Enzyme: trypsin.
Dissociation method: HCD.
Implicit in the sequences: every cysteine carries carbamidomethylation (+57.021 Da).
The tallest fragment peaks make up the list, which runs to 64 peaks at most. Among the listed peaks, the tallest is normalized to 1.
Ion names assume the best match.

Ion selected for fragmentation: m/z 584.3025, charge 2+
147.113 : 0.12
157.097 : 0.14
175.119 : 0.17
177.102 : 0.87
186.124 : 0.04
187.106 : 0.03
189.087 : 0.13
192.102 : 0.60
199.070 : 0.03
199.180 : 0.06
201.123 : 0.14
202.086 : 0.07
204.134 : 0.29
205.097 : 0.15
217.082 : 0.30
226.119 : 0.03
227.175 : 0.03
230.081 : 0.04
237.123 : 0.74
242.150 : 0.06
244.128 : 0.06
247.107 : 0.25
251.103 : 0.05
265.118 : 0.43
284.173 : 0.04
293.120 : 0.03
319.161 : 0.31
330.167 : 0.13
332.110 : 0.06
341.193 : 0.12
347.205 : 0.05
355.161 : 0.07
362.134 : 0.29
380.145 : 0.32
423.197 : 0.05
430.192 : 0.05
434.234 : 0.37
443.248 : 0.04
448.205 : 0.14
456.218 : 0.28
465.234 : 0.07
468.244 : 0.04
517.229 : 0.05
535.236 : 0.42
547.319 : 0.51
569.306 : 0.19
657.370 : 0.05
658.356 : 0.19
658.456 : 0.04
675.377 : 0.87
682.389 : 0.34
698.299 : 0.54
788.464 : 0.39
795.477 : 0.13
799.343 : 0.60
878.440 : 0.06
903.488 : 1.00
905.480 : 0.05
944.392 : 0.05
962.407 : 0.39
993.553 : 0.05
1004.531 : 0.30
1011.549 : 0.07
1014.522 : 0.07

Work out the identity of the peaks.
175.119,y1
189.087,ST internal
199.070,TD-H2O internal
201.123,LS internal
217.082,TD internal
237.123,a2
242.150,IQ internal
247.107,b2-H2O
265.118,b2
330.167,TDI internal
347.205,y3
362.134,b3-H2O
380.145,b3
434.234,y4
547.319,y5
657.370,y6-H2O
658.356,y6-NH3
675.377,y6
788.464,y7
903.488,y8
1004.531,y9

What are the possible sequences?
YTDIQLSTAR
Posterior probability: 99%
Probably mixed in: GFYTYSEDGK, 2+, precursor 583.75. Ions: y1 147.113, y2 204.134, b2 205.097, y3 319.161, y4 448.205, y5 535.236, y6 698.299, y7 799.343, y8 962.407